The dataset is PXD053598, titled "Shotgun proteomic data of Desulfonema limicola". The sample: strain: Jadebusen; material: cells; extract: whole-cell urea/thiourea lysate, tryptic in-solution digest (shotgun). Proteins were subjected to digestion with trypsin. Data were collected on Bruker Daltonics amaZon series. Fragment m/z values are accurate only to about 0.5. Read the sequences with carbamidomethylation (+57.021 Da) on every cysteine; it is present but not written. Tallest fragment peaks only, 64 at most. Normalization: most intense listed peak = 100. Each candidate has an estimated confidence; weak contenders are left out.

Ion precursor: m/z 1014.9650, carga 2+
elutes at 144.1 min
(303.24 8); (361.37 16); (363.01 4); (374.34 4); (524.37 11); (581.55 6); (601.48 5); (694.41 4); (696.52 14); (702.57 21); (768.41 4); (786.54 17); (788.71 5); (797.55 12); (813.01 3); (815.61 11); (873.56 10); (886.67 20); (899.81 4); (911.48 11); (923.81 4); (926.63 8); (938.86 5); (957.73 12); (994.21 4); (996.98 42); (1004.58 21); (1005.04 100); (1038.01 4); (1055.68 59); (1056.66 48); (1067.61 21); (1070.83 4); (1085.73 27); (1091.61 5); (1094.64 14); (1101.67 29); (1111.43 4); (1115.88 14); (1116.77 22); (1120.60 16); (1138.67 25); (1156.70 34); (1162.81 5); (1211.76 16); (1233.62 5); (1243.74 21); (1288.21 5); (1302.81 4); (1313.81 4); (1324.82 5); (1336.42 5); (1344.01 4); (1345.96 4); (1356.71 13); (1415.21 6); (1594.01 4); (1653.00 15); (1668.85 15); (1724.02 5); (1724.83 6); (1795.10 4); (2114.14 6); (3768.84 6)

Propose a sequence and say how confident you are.
1. DLDSELLSTEETDGYTLK - 0.99

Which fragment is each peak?
y3+ at 361.37, y4+ at 524.37, y5+ at 581.55, y6+ at 696.52, b7-H2O+ at 768.41, b7+ at 786.54, y7+ at 797.55, b8+ at 873.56, y8+ at 926.63, y17++ at 957.73, y9+ at 1055.68, y9+ isotope at 1056.66, b10-H2O+ at 1085.73, y10-H2O+ at 1138.67, y10+ at 1156.70, y11+ at 1243.74, y12+ at 1356.71, b15+ at 1668.85

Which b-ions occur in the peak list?
b7, b8 and b15.

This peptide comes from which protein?
AprB (aprB, A6YCU0), residues 85 to 102.

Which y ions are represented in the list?
y3, y4, y5, y6, y7, y8, y9, y10, y11, y12 and y17.

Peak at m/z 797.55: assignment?
The peak at m/z 797.55 is assigned to y7+, which represents the last 7 residues (TDGYTLK), charge 1+.